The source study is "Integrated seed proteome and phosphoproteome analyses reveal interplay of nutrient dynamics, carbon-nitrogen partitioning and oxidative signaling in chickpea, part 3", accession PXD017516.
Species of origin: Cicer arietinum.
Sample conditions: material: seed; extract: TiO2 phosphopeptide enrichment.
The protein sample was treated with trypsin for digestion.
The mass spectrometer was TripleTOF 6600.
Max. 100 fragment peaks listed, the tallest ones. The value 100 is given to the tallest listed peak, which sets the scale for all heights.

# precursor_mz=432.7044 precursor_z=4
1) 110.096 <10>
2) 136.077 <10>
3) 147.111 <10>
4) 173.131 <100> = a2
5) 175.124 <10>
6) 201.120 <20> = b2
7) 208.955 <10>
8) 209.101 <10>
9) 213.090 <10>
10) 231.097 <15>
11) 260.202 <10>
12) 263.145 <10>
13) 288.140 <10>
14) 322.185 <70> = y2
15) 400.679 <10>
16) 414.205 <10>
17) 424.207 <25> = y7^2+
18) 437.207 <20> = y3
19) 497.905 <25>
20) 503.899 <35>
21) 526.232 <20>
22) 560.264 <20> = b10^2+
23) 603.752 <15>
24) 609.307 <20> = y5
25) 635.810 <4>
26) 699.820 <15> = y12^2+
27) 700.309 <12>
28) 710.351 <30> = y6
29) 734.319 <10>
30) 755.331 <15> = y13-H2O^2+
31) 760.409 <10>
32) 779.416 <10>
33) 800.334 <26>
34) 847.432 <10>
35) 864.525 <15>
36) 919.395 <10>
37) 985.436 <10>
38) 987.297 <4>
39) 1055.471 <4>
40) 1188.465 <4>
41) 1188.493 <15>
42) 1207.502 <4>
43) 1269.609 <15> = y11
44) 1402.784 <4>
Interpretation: SLEEDVAHHTTADFR
Posterior probability: 0.99
Modified residues: none; Molecular formula: C73H110N22O27; Error: -1.5 ppm; Explained intensity: 48%; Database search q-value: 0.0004; Organism: Cicer arietinum; Precursor neutral mass: 1726.788 Da